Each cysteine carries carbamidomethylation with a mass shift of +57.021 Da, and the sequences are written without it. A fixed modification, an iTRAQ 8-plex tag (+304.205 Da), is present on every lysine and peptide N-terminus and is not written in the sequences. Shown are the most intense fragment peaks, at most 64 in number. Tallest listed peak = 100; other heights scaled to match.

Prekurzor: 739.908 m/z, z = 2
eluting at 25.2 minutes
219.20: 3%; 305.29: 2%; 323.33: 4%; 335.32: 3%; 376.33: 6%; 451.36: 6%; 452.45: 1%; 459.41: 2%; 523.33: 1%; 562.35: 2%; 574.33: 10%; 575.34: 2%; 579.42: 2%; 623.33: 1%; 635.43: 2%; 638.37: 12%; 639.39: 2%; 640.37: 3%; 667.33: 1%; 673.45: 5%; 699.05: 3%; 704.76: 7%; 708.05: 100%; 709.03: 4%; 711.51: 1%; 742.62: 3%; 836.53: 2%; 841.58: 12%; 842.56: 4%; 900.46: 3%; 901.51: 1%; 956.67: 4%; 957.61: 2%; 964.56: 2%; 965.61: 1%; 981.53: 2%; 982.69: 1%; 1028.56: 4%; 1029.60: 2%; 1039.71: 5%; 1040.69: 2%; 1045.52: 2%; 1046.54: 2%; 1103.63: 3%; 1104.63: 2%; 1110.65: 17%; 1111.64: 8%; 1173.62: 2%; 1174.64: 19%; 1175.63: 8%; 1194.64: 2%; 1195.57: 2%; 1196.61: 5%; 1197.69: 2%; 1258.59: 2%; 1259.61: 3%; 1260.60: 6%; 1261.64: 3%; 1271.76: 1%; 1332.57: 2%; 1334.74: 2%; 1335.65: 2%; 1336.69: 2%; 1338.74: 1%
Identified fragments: {"638.37": "b3", "841.58": "y4", "376.33": "b1", "451.36": "y1", "956.67": "y5", "1028.56": "b6", "842.56": "y4 iso1", "742.62": "y3", "1103.63": "y6", "900.46": "b5", "579.42": "y2", "562.35": "y2-NH3", "639.39": "b3 iso1", "957.61": "y5 iso1", "1029.60": "b6 iso1", "1104.63": "y6 iso1", "901.51": "b5 iso1", "452.45": "y1 iso1"}
Sequence: AM(+15.99)DVYQK (prob. 0.90)
Modifications: oxidation on M2; Cleavages seen: 6 of 6; Residues whose order the peaks leave open: none

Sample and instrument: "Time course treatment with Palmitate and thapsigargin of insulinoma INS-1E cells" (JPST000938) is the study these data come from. Species sampled: Rattus rattus. Sample conditions: material: INS-1E insulinoma cells; strain: INS-1E. The proteins were cleaved with trypsin. The instrument in this experiment was LTQ Orbitrap Velos; ions were fragmented by CID. The fragment scans are low resolution (about ±0.5 m/z).